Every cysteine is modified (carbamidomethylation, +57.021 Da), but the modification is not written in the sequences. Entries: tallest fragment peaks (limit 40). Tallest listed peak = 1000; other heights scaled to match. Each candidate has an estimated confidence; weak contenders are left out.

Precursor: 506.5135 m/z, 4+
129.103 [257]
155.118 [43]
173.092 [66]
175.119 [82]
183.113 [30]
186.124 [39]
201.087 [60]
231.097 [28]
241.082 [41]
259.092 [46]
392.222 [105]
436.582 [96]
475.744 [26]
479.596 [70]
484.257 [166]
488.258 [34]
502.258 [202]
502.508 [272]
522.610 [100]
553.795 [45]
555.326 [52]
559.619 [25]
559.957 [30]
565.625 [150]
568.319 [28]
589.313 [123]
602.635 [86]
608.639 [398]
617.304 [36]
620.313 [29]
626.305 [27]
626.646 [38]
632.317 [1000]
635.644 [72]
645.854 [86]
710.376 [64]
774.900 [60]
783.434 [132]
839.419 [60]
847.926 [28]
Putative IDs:
#1 KAEEEELARPPREQGQR | 0.99
Mods: none; Error: +0.3 ppm; Explained intensity: 78%; From protein: Latent-transforming growth factor beta-binding protein 2 (LTBP2, Q14767); Protein positions: 743-759; Organism: Homo sapiens
Fragment assignments:
  173.092 int. AE-CO
  175.119 y1
  183.113 b2-NH3
  201.087 int. AE
  231.097 int. EE-CO
  241.082 int. EE-H2O
  259.092 int. EE
  436.582 y11+++
  475.744 y8-NH3++
  479.596 y12+++
  484.257 y8++
  488.258 y4
  502.258 prec-NH3++++
  502.508 prec-NH3++++ isotope
  522.610 y13+++
  553.795 y9-NH3++
  565.625 y14+++
  589.313 y10-NH3++
  608.639 y15+++
  617.304 y5
  632.317 y16+++
  645.854 y11-NH3++
  710.376 y12-NH3++
  774.900 y13-NH3++
  839.419 y14-NH3++
  847.926 y14++

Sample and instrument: Species: Homo sapiens. The sample: material: lens fiber cells; extract: urea-insoluble fraction. The protein sample was treated with trypsin for digestion. The fragmentation method was HCD, and the measurements were made on Q Exactive.